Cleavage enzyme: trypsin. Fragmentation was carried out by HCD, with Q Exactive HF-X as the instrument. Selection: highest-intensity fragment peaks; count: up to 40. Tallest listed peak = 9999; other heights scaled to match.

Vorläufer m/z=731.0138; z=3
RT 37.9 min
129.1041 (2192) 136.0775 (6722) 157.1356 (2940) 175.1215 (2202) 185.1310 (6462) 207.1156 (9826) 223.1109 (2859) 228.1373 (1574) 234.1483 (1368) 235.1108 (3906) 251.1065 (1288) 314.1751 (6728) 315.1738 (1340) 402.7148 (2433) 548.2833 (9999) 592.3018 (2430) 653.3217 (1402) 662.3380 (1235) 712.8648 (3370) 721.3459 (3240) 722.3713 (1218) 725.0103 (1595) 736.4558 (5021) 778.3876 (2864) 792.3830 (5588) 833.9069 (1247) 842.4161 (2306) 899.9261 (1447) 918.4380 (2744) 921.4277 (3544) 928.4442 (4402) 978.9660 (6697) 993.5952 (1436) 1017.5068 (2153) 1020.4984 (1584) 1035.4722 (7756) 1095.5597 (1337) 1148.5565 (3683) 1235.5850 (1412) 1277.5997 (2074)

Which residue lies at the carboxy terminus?
The residue is arginine (R).

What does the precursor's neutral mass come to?
It comes to 2190.020 Da, via (m/z − 1.00728) × 3.

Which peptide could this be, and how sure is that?
AYTGDQMTLDGPHPGGDFRR
Confidence: 99%
Lower-ranked matches: none close

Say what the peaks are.
548.28 = y10++; 207.12 = a2+; 136.08 = imm(Y); 978.97 = y18++; 928.44 = y17++; 235.11 = b2+; 712.86 = y13++; 778.39 = y14++; 402.71 = y7++; 842.42 = y15++; 175.12 = y1+; 725.01 = prec-H2O+++; 899.93 = y16++; 1095.56 = y10+; 833.91 = y15-NH3++; 662.34 = y12++